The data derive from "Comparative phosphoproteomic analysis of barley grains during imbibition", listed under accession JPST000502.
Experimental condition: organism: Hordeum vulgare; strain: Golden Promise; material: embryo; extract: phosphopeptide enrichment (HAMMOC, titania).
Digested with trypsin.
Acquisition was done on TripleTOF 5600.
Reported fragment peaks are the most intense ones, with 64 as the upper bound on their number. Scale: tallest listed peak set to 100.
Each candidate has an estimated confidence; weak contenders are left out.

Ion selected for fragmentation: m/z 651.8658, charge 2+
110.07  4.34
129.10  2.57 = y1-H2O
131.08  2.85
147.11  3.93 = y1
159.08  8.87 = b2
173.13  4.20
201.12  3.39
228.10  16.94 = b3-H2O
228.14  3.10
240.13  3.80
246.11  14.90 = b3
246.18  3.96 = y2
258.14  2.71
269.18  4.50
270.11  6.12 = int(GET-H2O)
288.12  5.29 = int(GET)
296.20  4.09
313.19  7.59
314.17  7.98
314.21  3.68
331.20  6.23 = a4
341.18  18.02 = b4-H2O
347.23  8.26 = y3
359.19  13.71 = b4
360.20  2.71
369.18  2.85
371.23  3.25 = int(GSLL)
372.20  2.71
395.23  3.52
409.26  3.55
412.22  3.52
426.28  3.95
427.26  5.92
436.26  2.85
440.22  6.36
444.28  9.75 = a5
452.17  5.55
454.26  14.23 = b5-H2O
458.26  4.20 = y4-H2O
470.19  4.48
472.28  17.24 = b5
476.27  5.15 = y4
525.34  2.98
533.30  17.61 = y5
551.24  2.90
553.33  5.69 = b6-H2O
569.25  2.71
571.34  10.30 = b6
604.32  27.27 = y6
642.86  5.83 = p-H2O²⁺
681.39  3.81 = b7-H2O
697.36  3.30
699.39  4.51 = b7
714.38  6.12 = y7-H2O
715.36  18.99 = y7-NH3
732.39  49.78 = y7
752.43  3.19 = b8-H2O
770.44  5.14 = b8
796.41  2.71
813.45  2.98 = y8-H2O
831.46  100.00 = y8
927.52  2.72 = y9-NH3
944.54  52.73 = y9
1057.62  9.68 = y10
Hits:
1) TGSLLVQAGETVK, probability 0.99
Modified residues: none
Elemental formula: C56H99N15O20
Calculated mass: 1301.7191 Da
Matched intensity: 81%
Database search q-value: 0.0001
Observed mass: 1301.717 Da
Order taken from the database: T1-G2